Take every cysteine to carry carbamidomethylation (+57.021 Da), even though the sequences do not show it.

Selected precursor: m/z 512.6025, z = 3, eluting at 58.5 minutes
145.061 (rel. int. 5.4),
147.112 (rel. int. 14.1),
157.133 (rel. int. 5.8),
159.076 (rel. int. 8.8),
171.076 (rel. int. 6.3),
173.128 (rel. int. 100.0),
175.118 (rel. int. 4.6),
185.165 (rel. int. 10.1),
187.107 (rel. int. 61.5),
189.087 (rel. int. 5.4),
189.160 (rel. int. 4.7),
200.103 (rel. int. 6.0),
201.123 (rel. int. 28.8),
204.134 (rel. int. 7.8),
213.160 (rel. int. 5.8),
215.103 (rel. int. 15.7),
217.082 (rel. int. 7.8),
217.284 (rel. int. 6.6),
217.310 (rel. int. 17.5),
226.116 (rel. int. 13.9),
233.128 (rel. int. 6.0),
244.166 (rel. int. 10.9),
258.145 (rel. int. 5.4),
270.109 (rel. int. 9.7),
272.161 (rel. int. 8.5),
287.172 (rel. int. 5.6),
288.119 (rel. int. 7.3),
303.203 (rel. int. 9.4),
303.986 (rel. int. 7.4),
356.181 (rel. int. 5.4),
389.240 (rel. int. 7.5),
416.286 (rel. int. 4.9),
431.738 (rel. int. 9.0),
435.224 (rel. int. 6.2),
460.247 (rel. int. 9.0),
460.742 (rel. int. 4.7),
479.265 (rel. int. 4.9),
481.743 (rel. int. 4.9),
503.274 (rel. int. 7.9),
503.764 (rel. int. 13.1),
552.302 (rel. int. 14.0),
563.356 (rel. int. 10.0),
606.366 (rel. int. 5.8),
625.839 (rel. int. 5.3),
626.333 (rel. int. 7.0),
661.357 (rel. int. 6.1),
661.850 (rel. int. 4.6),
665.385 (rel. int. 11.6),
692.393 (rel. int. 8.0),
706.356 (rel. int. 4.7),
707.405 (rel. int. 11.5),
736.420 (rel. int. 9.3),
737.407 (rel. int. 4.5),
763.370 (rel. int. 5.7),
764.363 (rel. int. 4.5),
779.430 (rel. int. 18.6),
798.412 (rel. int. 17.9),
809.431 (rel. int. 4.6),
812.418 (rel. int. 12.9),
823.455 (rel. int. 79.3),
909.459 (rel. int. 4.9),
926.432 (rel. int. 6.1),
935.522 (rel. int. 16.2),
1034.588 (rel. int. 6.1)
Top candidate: DVASEVDLTAYKPK, probability 0.99
Calculated monoisotopic mass: 1534.7879 Da; Error: -1.4 ppm; Matched intensity: 23%; Bonds covered: 8 of 13; Protein match: ESF1 nucleolar pre-rRNA processing protein homolog (ESF1, A0AAA9TQ21); Position in protein: 515-528; Protein's organism: Bos taurus; Residues whose order the peaks leave open: D1-V2, S4-E5, D7-L8, A10-K12
Peaks accounted for:
* 147.11 = y1
* 244.17 = y2
* 606.37 = y5
* 707.41 = y6
* 935.52 = y8
* 1034.59 = y9
* 625.84 = y11(2+)
* 661.36 = y12(2+)
* 215.10 = b2
* 187.11 = a2
* 258.15 = a3
* 270.11 = int ASE-H2O
* 288.12 = int ASE
Likely interfering peptide: SLSAIYLEK [z=2] - b2 201.12, y3 389.24, y4 552.30, y5 665.39, y7 823.46

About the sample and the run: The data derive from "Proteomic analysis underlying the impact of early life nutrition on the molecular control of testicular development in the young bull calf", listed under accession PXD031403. Source organism: Bos taurus. Recorded for this sample: material: testes parenchyma. Digest: trypsin. Fragmentation: HCD; instrument: Q Exactive.